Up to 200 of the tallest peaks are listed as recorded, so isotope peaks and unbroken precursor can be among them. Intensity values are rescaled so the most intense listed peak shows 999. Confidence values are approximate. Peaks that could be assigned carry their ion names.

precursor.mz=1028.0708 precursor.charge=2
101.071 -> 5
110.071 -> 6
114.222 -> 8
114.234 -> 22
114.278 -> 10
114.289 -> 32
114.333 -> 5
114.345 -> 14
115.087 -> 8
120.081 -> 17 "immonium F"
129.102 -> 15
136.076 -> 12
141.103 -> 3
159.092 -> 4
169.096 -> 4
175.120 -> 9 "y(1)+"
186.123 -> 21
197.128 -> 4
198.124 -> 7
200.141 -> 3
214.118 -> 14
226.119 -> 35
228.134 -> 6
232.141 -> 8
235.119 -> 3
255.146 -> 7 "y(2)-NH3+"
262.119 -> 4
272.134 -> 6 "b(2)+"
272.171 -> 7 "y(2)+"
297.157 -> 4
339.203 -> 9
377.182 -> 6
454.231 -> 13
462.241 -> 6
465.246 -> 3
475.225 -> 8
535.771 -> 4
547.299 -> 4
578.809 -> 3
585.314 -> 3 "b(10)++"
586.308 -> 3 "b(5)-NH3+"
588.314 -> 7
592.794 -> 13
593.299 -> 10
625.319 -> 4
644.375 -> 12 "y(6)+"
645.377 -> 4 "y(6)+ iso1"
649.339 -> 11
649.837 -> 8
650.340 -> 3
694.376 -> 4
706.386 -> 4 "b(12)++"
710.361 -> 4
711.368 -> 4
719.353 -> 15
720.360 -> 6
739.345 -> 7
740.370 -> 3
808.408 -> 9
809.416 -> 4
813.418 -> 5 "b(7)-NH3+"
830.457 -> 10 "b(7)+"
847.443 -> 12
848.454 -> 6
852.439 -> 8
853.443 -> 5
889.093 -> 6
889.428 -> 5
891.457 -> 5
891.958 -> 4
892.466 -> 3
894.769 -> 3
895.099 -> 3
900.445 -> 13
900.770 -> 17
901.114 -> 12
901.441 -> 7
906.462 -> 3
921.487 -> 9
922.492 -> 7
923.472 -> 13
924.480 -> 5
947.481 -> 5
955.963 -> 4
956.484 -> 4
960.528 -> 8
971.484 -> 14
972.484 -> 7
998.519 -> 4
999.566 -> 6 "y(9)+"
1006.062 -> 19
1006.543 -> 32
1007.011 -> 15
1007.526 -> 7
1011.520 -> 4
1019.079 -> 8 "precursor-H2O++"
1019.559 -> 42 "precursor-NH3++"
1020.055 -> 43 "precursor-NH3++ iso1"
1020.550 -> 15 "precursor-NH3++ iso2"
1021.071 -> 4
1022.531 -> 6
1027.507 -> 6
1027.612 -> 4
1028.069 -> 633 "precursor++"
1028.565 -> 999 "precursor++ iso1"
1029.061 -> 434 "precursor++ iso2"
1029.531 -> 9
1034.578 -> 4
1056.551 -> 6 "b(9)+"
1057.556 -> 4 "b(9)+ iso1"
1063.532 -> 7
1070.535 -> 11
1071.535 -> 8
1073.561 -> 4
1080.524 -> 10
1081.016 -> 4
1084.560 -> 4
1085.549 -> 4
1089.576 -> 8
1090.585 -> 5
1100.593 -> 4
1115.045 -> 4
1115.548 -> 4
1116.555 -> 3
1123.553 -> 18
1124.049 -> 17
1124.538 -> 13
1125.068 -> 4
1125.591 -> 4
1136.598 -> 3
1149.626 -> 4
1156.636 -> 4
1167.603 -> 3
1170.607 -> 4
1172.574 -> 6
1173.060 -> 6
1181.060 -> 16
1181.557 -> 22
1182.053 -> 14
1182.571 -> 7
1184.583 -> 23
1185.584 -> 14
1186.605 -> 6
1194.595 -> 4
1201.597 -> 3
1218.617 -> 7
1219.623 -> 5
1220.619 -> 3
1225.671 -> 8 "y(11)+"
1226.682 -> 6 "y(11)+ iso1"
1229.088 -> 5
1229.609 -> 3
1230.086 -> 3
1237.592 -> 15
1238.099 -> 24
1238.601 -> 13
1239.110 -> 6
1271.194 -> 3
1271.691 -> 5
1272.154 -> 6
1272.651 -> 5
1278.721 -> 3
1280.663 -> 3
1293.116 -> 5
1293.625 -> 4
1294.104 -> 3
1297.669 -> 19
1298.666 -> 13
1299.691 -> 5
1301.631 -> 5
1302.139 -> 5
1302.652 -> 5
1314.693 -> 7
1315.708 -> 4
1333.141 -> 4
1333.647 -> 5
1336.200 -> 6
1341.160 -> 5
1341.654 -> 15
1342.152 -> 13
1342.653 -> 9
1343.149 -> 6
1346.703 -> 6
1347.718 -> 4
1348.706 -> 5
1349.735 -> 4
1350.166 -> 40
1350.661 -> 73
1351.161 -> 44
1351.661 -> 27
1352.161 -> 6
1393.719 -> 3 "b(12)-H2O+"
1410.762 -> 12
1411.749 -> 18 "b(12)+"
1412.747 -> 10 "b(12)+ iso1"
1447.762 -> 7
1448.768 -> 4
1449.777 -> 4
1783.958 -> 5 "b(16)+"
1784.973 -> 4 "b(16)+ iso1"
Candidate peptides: {"RDLFALNPELLEASITPR": "high"}
Formula: C92H151N25O28; Cleavages seen: 7 of 17; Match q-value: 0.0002; Taxon: Akkermansia muciniphila; Residues the ladder does not order: R1-D2, L3-N7, P8-E9, L11-E12, A13-T16
Apparently also in the isolation window: NVYPHQIAFNLLPQIDSFTENGYTKEELKMLNEGR [z=4] - 214.118 b(2)+ | 232.141 y(2)+ | 377.182 b(3)+ | 475.225 y(4)+ | 719.353 y(6)+ | 847.443 y(7)+ | 852.439 b(7)+ | 923.472 b(8)+ | 960.528 y(8)+ | 1070.535 b(9)+ | 1089.576 y(9)+ | 1184.583 b(10)+ | 1218.617 y(10)+ | 1297.669 b(11)+ | 1346.703 y(11)+ | 1447.762 y(12)+

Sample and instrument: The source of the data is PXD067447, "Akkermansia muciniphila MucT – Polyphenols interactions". Sample species: Akkermansia muciniphila ATCC BAA-835. Experimental condition: strain: MucT (ATCC BAA-835); material: cells; medium: basal medium; treatment: vehicle control; time: 12 h. Peptides were produced with trypsin as the protease. Fragmentation by HCD; spectra measured on Orbitrap Exploris 480.